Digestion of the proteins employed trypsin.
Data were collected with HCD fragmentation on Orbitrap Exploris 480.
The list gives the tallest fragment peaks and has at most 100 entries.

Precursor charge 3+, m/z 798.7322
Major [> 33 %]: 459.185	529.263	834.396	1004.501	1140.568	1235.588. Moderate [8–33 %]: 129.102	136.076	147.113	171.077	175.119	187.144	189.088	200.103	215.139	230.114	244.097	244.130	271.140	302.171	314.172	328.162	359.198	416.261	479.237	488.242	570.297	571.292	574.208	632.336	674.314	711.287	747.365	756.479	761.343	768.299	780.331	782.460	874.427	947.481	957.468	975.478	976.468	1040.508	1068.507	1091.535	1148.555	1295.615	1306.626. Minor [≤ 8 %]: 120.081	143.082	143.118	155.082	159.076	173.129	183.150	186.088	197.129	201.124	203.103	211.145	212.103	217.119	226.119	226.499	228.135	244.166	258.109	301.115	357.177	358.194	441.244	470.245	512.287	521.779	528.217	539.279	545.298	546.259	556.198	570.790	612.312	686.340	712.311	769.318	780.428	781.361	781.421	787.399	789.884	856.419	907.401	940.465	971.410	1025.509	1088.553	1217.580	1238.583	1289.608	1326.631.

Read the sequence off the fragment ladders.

The precursor m/z of 798.7322 at charge 3+ translates to a neutral mass of 2393.175 Da.

The y series goes from the C-terminus, and its starting value is water plus a proton (19.018):
y1 175.119: +156.101 = R
y3 416.261: +241.142 = maybe L/I + Q; order not shown
y5 632.336: +216.075 = maybe D + T, or E + S; order not shown
y6 747.365: +115.029 = D
y7 834.396: +87.031 = S
y8 947.481: +113.085 = L/I
y9 1004.501: +57.020 = G
y10 1091.535: +87.034 = S
y11 1148.555: +57.020 = G
y12 1235.588: +87.033 = S
y13 1306.626: +71.038 = A
Going from the last y ion to the whole peptide (MH+): 1087.56 = residues not identified by this step

b series, read from the N-terminus, beginning at a proton (1.007):
b2 189.088: +188.081 = maybe G + M, or S + T; order not shown
b 546.259: +357.171 = residues not identified by this step
b 674.314: +128.055 = Q
b 761.343: +87.029 = S
b 874.427: +113.084 = L/I
b 975.478: +101.051 = T
b 1088.553: +113.075 = L/I

From these steps alone: (188.081 Da)(357.171 Da)QSLTLASGSGLSD(216.075 Da)(241.142 Da)R. Leu and Ile weigh the same, so both are written L.

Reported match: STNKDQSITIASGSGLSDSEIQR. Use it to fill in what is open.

188.081 Da is ST, whose residues add up to 188.080.
357.171 Da is NKD, whose residues add up to 357.165.
216.075 Da is SE, whose residues add up to 216.075.
241.142 Da is IQ, whose residues add up to 241.143.
Its calculated mass is 2393.167 Da, and the precursor gives 2393.175.

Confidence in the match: secure
Fragment assignments:
  175.12 y1
  416.26 y3
  632.34 y5
  747.37 y6
  834.40 y7
  947.48 y8
  1004.50 y9
  1091.54 y10
  1148.56 y11
  1235.59 y12
  1306.63 y13
  189.09 b2
  546.26 b5
  674.31 b6
  761.34 b7
  874.43 b8
  975.48 b9
  488.24 b9²⁺
  1088.55 b10
  1217.58 y12-H2O
  1289.61 y13-NH3
  171.08 b2-H2O
  856.42 b8-H2O
  957.47 b9-H2O
  479.24 b9-H2O²⁺
  571.29 b11-H2O²⁺
  302.17 SIT internal